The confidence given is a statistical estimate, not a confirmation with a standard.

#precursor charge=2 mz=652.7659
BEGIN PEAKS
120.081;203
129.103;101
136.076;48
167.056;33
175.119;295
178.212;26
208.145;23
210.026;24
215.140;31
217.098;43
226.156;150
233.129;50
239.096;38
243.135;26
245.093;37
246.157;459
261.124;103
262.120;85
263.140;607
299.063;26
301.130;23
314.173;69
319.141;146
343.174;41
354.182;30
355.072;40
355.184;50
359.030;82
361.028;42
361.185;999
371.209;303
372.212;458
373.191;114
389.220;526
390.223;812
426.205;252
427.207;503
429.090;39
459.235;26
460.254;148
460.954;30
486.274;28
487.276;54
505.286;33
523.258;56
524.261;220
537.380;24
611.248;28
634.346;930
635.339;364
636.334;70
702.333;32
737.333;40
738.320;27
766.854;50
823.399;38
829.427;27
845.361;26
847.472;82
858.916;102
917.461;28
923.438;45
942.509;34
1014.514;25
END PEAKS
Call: FNGVEM[+15.9949]C[+47.9847]VDAR
Confidence: probable, 90%
Modified residues: oxidation on M6 and trioxidation on C7 | Precursor mass error: -0.0 ppm | Share of listed intensity explained: 26% | Cleavages seen: 7 of 10 | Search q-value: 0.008 | Protein: Histone-lysine N-methyltransferase SETD5 (SETD5, Q9C0A6) | Location: 331-341 | Order not shown by the fragments: F1-N2, V4-M6
Assigned peaks: 175.12 -> y1, 246.16 -> y2, 361.19 -> y3, 460.25 -> y4, 611.25 -> y5, 262.12 -> b2, 319.14 -> b3, 343.17 -> y3-H2O, 245.09 -> b2-NH3, 301.13 -> b3-H2O, 120.08 -> imm. F

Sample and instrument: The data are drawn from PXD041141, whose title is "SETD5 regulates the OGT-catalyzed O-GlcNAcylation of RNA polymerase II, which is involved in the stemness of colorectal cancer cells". The sample was obtained from Homo sapiens. The sample was digested using trypsin. Acquired on Orbitrap Fusion Lumos with HCD.